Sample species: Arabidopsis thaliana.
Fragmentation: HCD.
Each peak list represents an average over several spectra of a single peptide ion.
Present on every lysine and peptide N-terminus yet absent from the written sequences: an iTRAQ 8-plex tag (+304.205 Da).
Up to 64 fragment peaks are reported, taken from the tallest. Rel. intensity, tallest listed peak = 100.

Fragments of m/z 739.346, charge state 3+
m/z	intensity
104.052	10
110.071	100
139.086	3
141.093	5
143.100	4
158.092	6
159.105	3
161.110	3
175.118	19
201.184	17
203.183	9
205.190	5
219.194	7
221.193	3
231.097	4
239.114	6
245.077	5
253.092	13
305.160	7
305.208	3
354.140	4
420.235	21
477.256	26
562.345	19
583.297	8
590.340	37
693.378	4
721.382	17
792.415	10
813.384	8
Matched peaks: 175.12 -> y1, 583.30 -> y4, 813.38 -> y6, 420.24 -> b1, 477.26 -> b2, 590.34 -> b3, 721.38 -> b4, 792.42 -> b5, 158.09 -> y1-NH3, 305.16 -> y2-NH3, 562.35 -> a3, 693.38 -> a4, 231.10 -> internal ET, 239.11 -> internal TH, 245.08 -> internal DE, 253.09 -> internal HD, 354.14 -> internal THD, 104.05 -> imm M, 110.07 -> imm H, 305.21 -> intact tag
Candidate peptides:
- DGLMATHDEETENFFR [99%]
Modifications: only the fixed ones | Molecular formula: C88[13C]7H142N25[15N]O33S | Calculated mass: 2215.0159 Da